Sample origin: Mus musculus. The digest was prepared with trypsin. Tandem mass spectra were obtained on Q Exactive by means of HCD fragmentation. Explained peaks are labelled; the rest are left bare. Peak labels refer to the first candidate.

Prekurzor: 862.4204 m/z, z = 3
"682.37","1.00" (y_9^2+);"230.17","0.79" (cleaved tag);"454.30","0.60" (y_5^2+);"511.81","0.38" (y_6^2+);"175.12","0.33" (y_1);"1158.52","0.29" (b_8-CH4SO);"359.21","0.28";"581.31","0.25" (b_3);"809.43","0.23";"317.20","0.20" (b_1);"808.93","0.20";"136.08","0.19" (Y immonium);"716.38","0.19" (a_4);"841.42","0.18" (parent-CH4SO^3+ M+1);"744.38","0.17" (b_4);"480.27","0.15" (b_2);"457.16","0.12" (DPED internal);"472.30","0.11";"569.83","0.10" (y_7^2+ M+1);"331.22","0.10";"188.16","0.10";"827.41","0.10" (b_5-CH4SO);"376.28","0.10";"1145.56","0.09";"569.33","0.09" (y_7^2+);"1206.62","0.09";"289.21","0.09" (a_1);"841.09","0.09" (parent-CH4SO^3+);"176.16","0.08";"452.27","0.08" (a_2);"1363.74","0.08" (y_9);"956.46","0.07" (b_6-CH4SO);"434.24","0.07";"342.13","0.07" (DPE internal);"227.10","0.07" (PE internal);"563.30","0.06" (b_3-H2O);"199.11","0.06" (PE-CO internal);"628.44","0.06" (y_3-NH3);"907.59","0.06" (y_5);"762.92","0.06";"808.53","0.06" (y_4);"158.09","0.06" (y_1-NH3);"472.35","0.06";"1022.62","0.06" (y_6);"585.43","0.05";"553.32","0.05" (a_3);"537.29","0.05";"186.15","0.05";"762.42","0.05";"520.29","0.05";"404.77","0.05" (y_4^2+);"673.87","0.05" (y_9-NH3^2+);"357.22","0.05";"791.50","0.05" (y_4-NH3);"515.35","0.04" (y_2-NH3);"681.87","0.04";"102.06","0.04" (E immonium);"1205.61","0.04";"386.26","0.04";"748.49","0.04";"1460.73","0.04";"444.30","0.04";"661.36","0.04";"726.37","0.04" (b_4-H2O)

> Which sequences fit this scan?
[TMT6plex]-SYTYM[Oxidation]ESDPEDDVYLK[TMT6plex]R, secure